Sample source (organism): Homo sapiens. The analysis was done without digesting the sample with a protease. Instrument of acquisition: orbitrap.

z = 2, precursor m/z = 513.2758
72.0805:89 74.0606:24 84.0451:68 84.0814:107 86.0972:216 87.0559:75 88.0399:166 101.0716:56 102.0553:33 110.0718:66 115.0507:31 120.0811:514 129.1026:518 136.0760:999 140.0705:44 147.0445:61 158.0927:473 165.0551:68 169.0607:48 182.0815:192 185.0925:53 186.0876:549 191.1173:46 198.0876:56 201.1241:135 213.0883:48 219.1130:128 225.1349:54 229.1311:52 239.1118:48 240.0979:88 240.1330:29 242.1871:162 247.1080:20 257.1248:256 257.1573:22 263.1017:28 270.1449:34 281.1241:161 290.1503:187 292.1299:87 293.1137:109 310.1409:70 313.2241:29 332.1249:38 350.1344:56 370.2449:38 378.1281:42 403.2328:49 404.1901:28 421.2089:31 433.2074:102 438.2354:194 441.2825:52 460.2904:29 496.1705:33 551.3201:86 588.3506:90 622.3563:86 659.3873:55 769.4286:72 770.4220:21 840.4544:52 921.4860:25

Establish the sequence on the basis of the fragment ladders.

The precursor ion at m/z 513.2758 carries charge 2+, so its neutral mass is 1024.537 Da.

Stepping through the y ions from the C-terminus, beginning from water plus a proton (19.018):
y1 182.0815: +163.0637 = Y
y2 310.1409: +128.0594 = Q
y3 438.2354: +128.0945 = K
y4 551.3201: +113.0847 = L/I
y5 622.3563: +71.0362 = A
y6 769.4286: +147.0723 = F
What remains between the final y ion and the whole peptide (MH+)? 256.12 = a gap consistent with Q + Q

Beginning at a proton (1.007), read the b ions from the N-terminus:
b2 186.0876: +185.0803 = a gap, perhaps A + N, or G + Q
b3 257.1248: +71.0372 = A
b4 404.1901: +147.0653 = F

Result: (185.0803 Da)AFALKQY, incomplete where a mass is shown. L is written for L/I.

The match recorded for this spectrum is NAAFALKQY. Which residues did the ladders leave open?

185.0803: NA, 185.080 by calculation
Its calculated mass is 1024.534 Da, and the precursor gives 1024.537.

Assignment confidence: 99%
Peaks accounted for:
mz,ion
84.0451,immonium Q-NH3
84.0814,immonium K-NH3
86.0972,immonium L/I
87.0559,a1
101.0716,immonium Q
120.0811,immonium F
136.0760,immonium Y
158.0927,a2
169.0607,b2-NH3
182.0815,y1
186.0876,b2
191.1173,int AF-CO
219.1130,int AF
229.1311,a3
239.1118,b3-H2O
240.0979,b3-NH3
242.1871,int LK
257.1248,b3
290.1503,int AAF
292.1299,y2-H2O
293.1137,y2-NH3
310.1409,y2
313.2241,int ALK
370.2449,int LKQ
403.2328,int AFAL
404.1901,b4
421.2089,y3-NH3
438.2354,y3
441.2825,int ALKQ
460.2904,int FALK
551.3201,y4
622.3563,y5
769.4286,y6